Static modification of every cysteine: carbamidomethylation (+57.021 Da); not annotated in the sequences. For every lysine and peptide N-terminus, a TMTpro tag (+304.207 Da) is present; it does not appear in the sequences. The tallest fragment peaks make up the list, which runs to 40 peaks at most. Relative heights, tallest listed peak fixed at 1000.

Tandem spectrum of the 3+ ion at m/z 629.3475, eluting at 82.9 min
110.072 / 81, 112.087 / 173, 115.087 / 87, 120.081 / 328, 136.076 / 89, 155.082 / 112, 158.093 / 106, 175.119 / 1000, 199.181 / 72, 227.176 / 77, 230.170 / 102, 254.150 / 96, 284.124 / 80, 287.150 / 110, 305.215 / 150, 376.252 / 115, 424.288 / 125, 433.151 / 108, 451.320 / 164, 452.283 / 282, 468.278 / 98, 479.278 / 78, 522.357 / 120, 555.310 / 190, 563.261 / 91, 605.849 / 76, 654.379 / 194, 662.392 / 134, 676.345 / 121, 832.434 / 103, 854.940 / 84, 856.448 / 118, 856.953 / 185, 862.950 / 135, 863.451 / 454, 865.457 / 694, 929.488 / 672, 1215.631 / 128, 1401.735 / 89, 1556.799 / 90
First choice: YSVFRPGVLLCDR
Confidence in the match: 99%
Competing matches: none
Formula: C79[13C]7H137N21[15N]2O22S
Monoisotopic mass: 1885.0205 Da
Precursor error: +0.1 ppm
Bonds covered: 8 of 12
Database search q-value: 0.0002
From protein: Protein HTATIP2 (HTATIP2, Q9BUP3)
Position in protein: 162-174
Organism: Homo sapiens
Neutral mass: 1885.021 Da
Residues whose order the peaks leave open: F4-R5, G7-V8, L10-D12
Matched peaks: R-NH3 immonium at 112.087 | F immonium at 120.081 | Y immonium at 136.076 | internal PG at 155.082 | y1-NH3+ at 158.093 | y1+ at 175.119 | internal LL-CO at 199.181 | internal LL at 227.176 | internal PGV at 254.150 | whole tag at 305.215 | y3-NH3+ at 433.151 | b1+ at 468.278 | b5++ at 479.278 | b2+ at 555.310 | y4+ at 563.261 | b8++ at 605.849 | b3+ at 654.379 | b9++ at 662.392 | y5+ at 676.345 | y7+ at 832.434 | y8+ at 929.488 | y10-NH3+ at 1215.631 | y12-NH3+ at 1401.735

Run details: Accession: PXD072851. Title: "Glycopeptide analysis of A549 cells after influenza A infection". Experimental condition: organism: Homo sapiens; influenza A virus; strain: A549; material: cells; fraction: F14. Proteolytic enzyme: trypsin. For these spectra the fragmentation method was HCD.